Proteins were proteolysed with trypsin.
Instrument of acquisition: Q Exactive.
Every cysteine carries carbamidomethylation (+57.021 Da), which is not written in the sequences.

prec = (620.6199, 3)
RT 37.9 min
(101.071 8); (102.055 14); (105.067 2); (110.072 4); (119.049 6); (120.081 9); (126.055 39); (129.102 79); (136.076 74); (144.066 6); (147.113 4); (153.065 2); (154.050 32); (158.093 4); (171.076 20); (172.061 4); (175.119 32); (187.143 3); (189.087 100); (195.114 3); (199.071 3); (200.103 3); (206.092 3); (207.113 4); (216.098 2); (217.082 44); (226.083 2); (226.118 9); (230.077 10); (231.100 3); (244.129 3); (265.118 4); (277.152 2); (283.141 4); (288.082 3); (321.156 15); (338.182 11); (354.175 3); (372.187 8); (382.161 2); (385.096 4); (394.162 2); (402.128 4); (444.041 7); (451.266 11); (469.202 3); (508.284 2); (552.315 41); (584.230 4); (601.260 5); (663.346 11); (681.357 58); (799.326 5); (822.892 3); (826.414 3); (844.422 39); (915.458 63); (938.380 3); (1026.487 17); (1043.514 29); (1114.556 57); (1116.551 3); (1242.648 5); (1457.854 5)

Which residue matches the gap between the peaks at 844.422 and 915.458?
The gap amounts to 71.036; the matching residue is alanine (A) at residue mass 71.037.

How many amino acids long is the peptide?
Residues: 16.

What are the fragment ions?
y1 +R (175.12) | y2 +Y (338.18) | y3 +L (451.27) | y4 +T (552.32) | y5 +E (681.36) | y6 +Y (844.42) | y7 +A (915.46) | y8 +Q (1043.51) | y9 +A (1114.56) | y10 +K (1242.65) | b2 +SE (217.08) | y1-NH3 (158.09) | y2-NH3 (321.16) | y5-H2O (663.35) | y6-H2O (826.41) | y8-NH3 (1026.49) | b2-H2O (199.07) | b8-H2O (799.33) | a2 (189.09) | int(AQ) (200.10) | int(ND) (230.08) | int(ET) (231.10) | int(DK) (244.13) | int(LY) (277.15) | int(DGD) (288.08) | int(GDKA) (372.19) | int(YET) (394.16) | int(NDGD) (402.13) | immonium Q (101.07) | immonium E (102.06) | immonium Y (136.08)

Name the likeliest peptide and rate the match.
1. SENDGDKAQAYETLYR: 0.99

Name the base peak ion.
m/z 189.087 is a2: the first 2 residues (SE), charge 1+, minus CO.

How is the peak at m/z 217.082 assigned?
Ion: b2. m/z: 217.082. Corresponds to the first 2 residues (SE), charge 1+.

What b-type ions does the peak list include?
b2.